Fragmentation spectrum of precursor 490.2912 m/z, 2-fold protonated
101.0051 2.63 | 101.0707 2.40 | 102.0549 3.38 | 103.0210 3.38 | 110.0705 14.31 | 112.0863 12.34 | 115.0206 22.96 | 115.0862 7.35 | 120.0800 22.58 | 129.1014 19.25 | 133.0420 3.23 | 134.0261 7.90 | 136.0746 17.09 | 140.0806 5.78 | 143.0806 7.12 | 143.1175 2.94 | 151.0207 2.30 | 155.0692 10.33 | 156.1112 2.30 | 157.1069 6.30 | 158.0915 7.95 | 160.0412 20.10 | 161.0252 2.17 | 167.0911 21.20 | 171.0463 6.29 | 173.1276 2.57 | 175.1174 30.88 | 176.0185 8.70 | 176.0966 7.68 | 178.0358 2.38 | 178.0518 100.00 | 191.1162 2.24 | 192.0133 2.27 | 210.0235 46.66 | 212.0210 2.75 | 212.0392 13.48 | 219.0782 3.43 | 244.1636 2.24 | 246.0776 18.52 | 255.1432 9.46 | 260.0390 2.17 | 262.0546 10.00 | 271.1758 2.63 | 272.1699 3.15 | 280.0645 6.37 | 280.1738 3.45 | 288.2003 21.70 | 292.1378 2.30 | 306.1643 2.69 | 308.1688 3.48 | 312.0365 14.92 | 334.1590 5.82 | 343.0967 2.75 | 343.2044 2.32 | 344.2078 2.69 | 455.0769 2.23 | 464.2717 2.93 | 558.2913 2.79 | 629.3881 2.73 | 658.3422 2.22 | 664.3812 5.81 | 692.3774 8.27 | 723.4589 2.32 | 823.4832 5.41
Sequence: RH[+57.0215]LVEIR
Estimated confidence: 0.90
Mods: carbamidomethylation on H2
Calculated monoisotopic mass: 978.5723 Da
Explained intensity: 21%
From protein: Large ribosomal subunit protein uL3 (rplC, Q9L0E0)
Position in protein: 81-87
Taxon: Streptomyces coelicolor
Neutral mass: 978.568 Da
Interpreted peaks:
101.0051 2.63 ? | 101.0707 2.40 ? | 102.0549 3.38 E immonium | 103.0210 3.38 ? | 110.0705 14.31 H immonium | 112.0863 12.34 R-17 immonium | 115.0206 22.96 ? | 115.0862 7.35 ? | 120.0800 22.58 ? | 129.1014 19.25 ? | 133.0420 3.23 ? | 134.0261 7.90 ? | 136.0746 17.09 ? | 140.0806 5.78 ? | 143.0806 7.12 ? | 143.1175 2.94 ? | 151.0207 2.30 ? | 155.0692 10.33 ? | 156.1112 2.30 ? | 157.1069 6.30 y_1-18 | 158.0915 7.95 y_1-17 | 160.0412 20.10 ? | 161.0252 2.17 ? | 167.0911 21.20 ? | 171.0463 6.29 ? | 173.1276 2.57 ? | 175.1174 30.88 y_1 | 176.0185 8.70 ? | 176.0966 7.68 ? | 178.0358 2.38 ? | 178.0518 100.00 ? | 191.1162 2.24 ? | 192.0133 2.27 ? | 210.0235 46.66 ? | 212.0210 2.75 ? | 212.0392 13.48 ? | 219.0782 3.43 ? | 244.1636 2.24 ? | 246.0776 18.52 ? | 255.1432 9.46 ? | 260.0390 2.17 ? | 262.0546 10.00 ? | 271.1758 2.63 y_2-17 | 272.1699 3.15 ? | 280.0645 6.37 ? | 280.1738 3.45 ? | 288.2003 21.70 y_2 | 292.1378 2.30 ? | 306.1643 2.69 ? | 308.1688 3.48 ? | 312.0365 14.92 ? | 334.1590 5.82 b_2-17 | 343.0967 2.75 ? | 343.2044 2.32 ? | 344.2078 2.69 ? | 455.0769 2.23 ? | 464.2717 2.93 b_3 | 558.2913 2.79 ? | 629.3881 2.73 y_5 | 658.3422 2.22 ? | 664.3812 5.81 a_5 | 692.3774 8.27 b_5 | 723.4589 2.32 ? | 823.4832 5.41 y_6

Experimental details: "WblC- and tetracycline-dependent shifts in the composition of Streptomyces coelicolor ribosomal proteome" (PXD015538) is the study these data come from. Organism of origin: Streptomyces coelicolor A3(2). The sample: strain: A3(2); material: 70S ribosome fraction; genotype: wild type; treatment: untreated. The peptides come from proteins digested with trypsin. Fragmentation: HCD; instrument: Q Exactive.